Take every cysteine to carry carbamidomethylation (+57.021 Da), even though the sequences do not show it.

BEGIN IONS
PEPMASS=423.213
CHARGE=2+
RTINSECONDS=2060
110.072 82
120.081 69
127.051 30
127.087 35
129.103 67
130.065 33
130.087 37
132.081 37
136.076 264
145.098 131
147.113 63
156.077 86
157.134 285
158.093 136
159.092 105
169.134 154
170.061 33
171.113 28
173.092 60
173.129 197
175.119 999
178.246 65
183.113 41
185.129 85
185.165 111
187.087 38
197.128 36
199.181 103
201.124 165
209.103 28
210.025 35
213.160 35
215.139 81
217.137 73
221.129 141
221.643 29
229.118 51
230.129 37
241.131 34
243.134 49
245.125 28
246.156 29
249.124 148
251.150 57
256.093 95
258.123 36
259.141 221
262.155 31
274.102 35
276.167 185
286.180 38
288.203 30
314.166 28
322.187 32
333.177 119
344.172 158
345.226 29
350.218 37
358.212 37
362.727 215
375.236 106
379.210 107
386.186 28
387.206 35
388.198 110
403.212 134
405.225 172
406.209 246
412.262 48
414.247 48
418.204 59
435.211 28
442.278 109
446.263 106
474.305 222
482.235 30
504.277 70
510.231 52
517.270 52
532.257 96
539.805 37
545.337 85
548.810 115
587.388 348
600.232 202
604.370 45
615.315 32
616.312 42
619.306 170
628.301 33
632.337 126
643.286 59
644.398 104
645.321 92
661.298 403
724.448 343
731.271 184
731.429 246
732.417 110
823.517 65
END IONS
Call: ALEEPMR
Est. probability: 0.95
Not ruled out: none
Elemental formula: C35H60N10O12S | Theoretical neutral mass: 844.4113 Da | Backbone bonds with an ion: 4 of 6 | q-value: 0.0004 | Observed mass: 844.411 Da | Order taken from the database: A1-L2, P5-M6
Matched peaks:
157.134 a2
158.093 y1-NH3
175.119 y1
185.129 b2
286.180 a3
386.186 y3-NH3
403.212 y3
532.257 y4
643.286 y5-H2O
661.298 y5

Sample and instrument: Material from Moorella thermoacetica ATCC 39073 was analysed. Experimental condition: strain: ATCC 39073. For digestion, trypsin was used. Instrument used: Orbitrap Fusion Lumos. Fragmentation used: HCD.